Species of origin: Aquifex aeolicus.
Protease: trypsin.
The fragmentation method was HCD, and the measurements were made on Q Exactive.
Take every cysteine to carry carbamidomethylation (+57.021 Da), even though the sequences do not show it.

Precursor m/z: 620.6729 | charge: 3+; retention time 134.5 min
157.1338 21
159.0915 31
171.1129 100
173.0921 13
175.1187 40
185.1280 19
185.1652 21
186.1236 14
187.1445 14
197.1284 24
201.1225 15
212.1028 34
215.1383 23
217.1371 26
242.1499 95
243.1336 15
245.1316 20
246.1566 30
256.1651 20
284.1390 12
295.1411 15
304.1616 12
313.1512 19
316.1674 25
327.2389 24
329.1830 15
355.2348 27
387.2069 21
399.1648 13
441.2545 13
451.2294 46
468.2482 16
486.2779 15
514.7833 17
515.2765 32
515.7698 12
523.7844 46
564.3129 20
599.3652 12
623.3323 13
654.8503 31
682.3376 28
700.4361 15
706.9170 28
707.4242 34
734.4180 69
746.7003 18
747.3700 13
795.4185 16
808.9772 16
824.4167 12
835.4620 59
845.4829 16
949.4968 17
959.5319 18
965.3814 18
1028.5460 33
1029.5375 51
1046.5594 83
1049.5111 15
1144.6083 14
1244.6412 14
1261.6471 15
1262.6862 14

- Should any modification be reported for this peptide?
  No modification to report.

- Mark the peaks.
  175.1187 y1 +R; 304.1616 y2 +E; 451.2294 y3 +F; 564.3129 y4 +I; 734.4180 y6 +LG; 835.4620 y7 +T; 1046.5594 y9 +PN; 523.7844 y9^2; 1261.6471 y11 +TN; 171.1129 b2 +VA; 242.1499 b3 +A; 355.2348 b4 +L; 486.2779 b5 +M; 599.3652 b6 +I; 1028.5460 y9-H2O; 1029.5375 y9-NH3; 514.7833 y9-H2O^2; 515.2765 y9-NH3^2; 327.2389 a4; 157.1338 AL-CO internal; 185.1280 AL internal; 187.1445 IT-CO internal; 197.1284 IT-H2O internal; 212.1028 NP internal; 215.1383 IT internal; 217.1371 LM-CO internal; 245.1316 LM internal; 256.1651 AAL internal; 295.1411 TNP-H2O internal; 313.1512 TNP internal; 316.1674 ALM internal; 329.1830 ITN internal; 387.2069 AALM internal

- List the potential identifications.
  #1 VAALMITNPNTLGIFER [99%]

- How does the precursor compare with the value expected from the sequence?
  We calculate m/z 620.6731, so the error is -0.3 ppm.

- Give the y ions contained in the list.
  y1, y2, y3, y4, y6, y7, y9 and y11.

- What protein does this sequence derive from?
  Probable glycine dehydrogenase (decarboxylating) subunit 2 (gcvPB, O67740), residues 205 to 221.

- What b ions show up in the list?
  b2, b3, b4, b5 and b6.